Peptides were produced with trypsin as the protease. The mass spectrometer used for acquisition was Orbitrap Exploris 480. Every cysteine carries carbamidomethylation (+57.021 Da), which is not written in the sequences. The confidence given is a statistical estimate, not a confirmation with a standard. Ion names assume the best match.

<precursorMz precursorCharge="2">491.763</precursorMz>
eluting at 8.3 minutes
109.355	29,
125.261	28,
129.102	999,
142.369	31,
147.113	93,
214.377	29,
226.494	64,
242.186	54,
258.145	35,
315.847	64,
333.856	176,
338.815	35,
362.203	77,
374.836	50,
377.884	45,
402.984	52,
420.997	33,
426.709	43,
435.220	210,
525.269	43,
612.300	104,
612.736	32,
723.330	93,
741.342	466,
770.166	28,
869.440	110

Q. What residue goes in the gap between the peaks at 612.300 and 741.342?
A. Taking the difference yields 129.042, in agreement with glutamate (E), residue mass 129.043.

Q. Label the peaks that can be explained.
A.
147.113,y1 +K
362.203,y3 +SQ
525.269,y4 +Y
612.300,y5 +S
741.342,y6 +E
869.440,y7 +K
435.220,y7++
242.186,b2 +LK
129.102,y1-H2O
258.145,y2-NH3
723.330,y6-H2O
426.709,y7-NH3++

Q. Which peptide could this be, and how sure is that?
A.
  LKESYSQK [almost certain, 99%]

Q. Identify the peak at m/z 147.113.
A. The peak at m/z 147.113 belongs to y1, i.e. the last residue (K), charge 1+.

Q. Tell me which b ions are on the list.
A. b2.

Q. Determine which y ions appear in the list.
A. y1, y3, y4, y5, y6 and y7.